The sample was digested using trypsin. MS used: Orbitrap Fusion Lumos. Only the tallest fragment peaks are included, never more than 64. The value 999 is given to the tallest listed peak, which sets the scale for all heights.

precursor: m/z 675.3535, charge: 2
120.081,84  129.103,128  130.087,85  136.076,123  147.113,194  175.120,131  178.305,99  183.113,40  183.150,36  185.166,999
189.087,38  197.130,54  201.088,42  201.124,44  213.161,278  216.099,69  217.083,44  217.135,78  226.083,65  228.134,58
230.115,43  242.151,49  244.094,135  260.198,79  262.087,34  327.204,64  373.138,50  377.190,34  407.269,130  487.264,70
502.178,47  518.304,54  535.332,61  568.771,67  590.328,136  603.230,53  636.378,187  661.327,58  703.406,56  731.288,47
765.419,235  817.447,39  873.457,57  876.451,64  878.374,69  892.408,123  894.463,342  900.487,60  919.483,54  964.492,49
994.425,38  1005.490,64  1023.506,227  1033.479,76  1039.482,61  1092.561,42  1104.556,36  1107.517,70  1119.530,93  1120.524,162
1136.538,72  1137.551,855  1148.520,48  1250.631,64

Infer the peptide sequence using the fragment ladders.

The 2+ precursor at m/z 675.3535 corresponds to a neutral mass of 1348.692 Da.

From the C-terminus, the y series, with water plus one proton (19.018) as its origin:
y1 147.113: +128.095 = K
y2 260.198: +113.085 = L/I
y3 407.269: +147.071 = F
y4 535.332: +128.063 = Q
y5 636.378: +101.046 = T
y6 765.419: +129.041 = E
y7 894.463: +129.044 = E
y8 1023.506: +129.043 = E
y9 1137.551: +114.045 = N
y10 1250.631: +113.080 = L/I
Beyond the last y ion, up to the whole peptide (MH+): 99.07 = V

In the b series, reading runs from the N-terminus and begins at a proton (1.007):
b2 213.161: +212.154 = possibly L/I + V (order not shown)
b3 327.204: +114.043 = N

The peptide comes out as VINEEETQFLK, calculated mass 1348.687 Da. These steps cannot tell L from I.

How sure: 99%
Interpreted peaks:
| m/z | ion |
|---|---|
| 147.113 | y1 |
| 260.198 | y2 |
| 407.269 | y3 |
| 535.332 | y4 |
| 636.378 | y5 |
| 765.419 | y6 |
| 894.463 | y7 |
| 1023.506 | y8 |
| 1137.551 | y9 |
| 1250.631 | y10 |
| 213.161 | b2 |
| 327.204 | b3 |
| 129.103 | y1-18 |
| 130.087 | y1-17 |
| 518.304 | y4-17 |
| 876.451 | y7-18 |
| 1005.490 | y8-18 |
| 1119.530 | y9-18 |
| 1120.524 | y9-17 |
| 185.166 | a2 |
| 216.099 | internal NE-28 |
| 226.083 | internal NE-18 |
| 228.134 | internal IN |
| 230.115 | internal TQ |
| 244.094 | internal NE |
| 373.138 | internal NEE |
| 502.178 | internal NEEE |
| 120.081 | imm F |